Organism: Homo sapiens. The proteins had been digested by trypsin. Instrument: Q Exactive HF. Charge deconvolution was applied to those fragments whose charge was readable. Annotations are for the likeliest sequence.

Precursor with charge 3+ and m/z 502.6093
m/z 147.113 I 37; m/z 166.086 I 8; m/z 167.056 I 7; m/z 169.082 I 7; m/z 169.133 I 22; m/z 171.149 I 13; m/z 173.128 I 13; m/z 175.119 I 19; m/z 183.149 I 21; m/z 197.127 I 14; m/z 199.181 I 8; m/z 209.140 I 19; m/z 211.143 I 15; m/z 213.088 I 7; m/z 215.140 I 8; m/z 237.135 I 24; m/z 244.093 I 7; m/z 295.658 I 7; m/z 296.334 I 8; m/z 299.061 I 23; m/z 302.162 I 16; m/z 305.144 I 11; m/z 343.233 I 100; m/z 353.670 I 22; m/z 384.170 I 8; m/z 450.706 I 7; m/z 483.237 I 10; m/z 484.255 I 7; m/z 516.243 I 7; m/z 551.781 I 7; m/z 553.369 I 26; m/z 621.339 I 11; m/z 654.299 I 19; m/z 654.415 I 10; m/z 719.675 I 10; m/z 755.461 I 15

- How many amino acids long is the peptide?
  A total of 14 residues.

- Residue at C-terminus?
  Lysine [K].

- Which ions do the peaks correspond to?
  - y1+ +K, 147.113
- y3+ +PV, 343.233
- y5+ +PI, 553.369
- y6+ +T, 654.415
- y7+ +T, 755.461
- b2+ +HV, 237.135
- b3+ +M[Oxidation], 384.170
- b4+ +V, 483.237
- b6+ +NG, 654.299
- a2+, 209.140
- int PV-CO, 169.133
- int PI-CO, 183.149
- int PV, 197.127
- int PI, 211.143

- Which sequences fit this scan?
  HVM[Oxidation]VNGPTTPIPVK
Match probability: 99%
Other contenders: none

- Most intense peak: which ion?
  The identity of the m/z 343.233 peak is y3+: the last 3 residues (PVK), charge 1+.

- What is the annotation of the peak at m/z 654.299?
  The annotation at m/z 654.299 is b6+, which stands for the first 6 residues (HVMVNG), charge 1+.

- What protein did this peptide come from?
  Pyruvate carboxylase, mitochondrial (PC, P11498), residues 506 to 519.